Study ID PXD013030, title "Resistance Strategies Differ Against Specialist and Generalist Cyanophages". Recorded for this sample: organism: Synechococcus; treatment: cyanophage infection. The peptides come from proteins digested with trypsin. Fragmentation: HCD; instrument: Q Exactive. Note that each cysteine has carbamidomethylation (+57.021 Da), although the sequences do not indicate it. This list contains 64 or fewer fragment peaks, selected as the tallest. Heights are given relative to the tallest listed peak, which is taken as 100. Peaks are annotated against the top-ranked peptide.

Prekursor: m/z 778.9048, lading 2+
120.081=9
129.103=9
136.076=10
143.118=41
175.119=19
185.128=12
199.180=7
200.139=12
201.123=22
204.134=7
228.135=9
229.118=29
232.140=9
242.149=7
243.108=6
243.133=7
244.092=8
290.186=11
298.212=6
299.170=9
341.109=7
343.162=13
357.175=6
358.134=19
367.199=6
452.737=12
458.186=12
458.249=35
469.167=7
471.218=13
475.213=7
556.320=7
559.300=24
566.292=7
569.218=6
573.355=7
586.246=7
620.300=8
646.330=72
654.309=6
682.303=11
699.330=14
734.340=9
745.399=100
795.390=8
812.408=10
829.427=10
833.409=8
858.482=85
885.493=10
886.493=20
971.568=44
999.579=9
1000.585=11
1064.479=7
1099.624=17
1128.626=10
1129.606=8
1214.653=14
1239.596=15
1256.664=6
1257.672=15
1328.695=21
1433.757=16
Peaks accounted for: 175.119 is y1 +R; 458.249 is y3 +PW; 559.300 is y4 +T; 646.330 is y5 +S; 745.399 is y6 +V; 858.482 is y7 +I; 971.568 is y8 +L; 1099.624 is y9 +Q; 1214.653 is y10 +D; 1328.695 is y11 +N; 229.118 is b2 +VE; 343.162 is b3 +N; 458.186 is b4 +D; 586.246 is b5 +Q; 699.330 is b6 +L; 812.408 is b7 +I; 569.218 is b5-NH3; 682.303 is b6-NH3; 795.390 is b7-NH3; 201.123 is a2; 242.149 is internal QL; 244.092 is internal EN; 357.175 is internal DQL; 358.134 is internal NDQ; 471.218 is internal NDQL
What it could be:
#1 VENDQLIVSTPWR | 99%
PTMs: none
Theoretical neutral mass: 1555.7995 Da
Mass error: -2.8 ppm
Measured neutral mass: 1555.795 Da
Residues whose order the peaks leave open: V1-E2, P11-W12